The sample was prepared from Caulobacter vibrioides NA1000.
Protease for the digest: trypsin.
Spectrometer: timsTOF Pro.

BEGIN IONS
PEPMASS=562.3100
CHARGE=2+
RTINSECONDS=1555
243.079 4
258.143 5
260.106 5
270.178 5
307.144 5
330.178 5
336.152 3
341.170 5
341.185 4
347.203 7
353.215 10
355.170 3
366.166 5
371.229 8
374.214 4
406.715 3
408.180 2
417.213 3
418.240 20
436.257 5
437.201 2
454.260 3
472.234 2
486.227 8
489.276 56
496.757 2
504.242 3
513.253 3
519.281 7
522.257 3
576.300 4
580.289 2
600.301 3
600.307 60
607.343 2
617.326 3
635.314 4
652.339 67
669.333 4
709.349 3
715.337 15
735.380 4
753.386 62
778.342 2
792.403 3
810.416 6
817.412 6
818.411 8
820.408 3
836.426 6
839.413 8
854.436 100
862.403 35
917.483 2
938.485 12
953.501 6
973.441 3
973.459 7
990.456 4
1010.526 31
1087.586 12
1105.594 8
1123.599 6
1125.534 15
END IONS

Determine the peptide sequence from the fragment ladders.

A neutral mass of 1122.605 Da follows from the precursor at m/z 562.3100 with charge 2+.

y ladder (C-terminus first), start = water + proton (19.018):
y? 347.203: +328.185 = a gap that this step does not resolve
y? 418.240: +71.037 = A
y? 489.276: +71.036 = A
y? 652.339: +163.063 = Y
y? 753.386: +101.047 = T
y? 854.436: +101.050 = T
y? 953.501: +99.065 = V
y? 1010.526: +57.025 = G
How far from the last y ion to MH+? 113.09 = L/I

b ladder, starting at 1.007 for a proton, read from the N-terminus:
b? 270.178: +269.171 = a gap (could be L/I + R, in either order)
b? 371.229: +101.051 = T

That gives LGVTTYAA[gap 328.185]; these steps do not settle the rest. Any L could be I.

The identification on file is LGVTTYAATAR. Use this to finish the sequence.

328.185 Da is TAR, whose residues add up to 328.186.
Calculated mass 1122.603 Da; observed 1122.605 Da.

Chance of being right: 99%
Ion assignments: {"y3": 347.203, "y4": 418.240, "y5": 489.276, "y6": 652.339, "y7": 753.386, "y8": 854.436, "y9": 953.501, "y10": 1010.526, "b3": 270.178, "b4": 371.229, "y3-NH3": 330.178, "y6-NH3": 635.314, "y7-H2O": 735.380, "y8-H2O": 836.426, "y10-H2O^2": 496.757, "b4-H2O": 353.215, "b5-H2O": 454.260, "b6-H2O": 617.326, "prec": 1123.599, "int. GVT": 258.143, "int. TYA": 336.152, "int. TTY": 366.166, "int. TTYA": 437.201}
Probable second peptide in the scan: MQFDPEQAR, 2+, precursor 561.26. Ions: b2 260.106, y3 374.214, y5 600.307, y6 715.337, y7 862.403, y8 990.456